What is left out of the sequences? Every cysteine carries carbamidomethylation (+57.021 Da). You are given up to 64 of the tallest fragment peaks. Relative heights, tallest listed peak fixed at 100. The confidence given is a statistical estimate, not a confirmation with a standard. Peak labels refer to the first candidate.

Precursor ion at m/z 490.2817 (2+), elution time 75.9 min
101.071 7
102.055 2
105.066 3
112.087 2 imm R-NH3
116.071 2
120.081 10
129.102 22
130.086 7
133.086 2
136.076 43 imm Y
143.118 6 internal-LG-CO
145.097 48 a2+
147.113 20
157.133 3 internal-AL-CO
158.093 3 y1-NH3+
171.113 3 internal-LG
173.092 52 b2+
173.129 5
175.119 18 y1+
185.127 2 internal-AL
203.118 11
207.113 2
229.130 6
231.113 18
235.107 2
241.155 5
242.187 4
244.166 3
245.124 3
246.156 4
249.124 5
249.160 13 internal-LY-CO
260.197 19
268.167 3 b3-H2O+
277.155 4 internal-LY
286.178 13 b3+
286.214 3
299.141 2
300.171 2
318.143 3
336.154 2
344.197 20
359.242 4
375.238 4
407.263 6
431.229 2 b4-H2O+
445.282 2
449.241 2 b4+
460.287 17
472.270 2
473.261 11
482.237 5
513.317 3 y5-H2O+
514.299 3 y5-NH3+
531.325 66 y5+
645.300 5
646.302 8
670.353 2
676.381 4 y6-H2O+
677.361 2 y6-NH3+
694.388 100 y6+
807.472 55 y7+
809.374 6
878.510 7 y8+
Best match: TALYSVLGR [0.75]
Observed mass: 978.549 Da

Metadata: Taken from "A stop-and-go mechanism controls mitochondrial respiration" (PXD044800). The analysed material came from Saccharomyces cerevisiae. Conditions of this sample: material: mitochondria. Protein cleavage by trypsin. MS used: Orbitrap Exploris 480.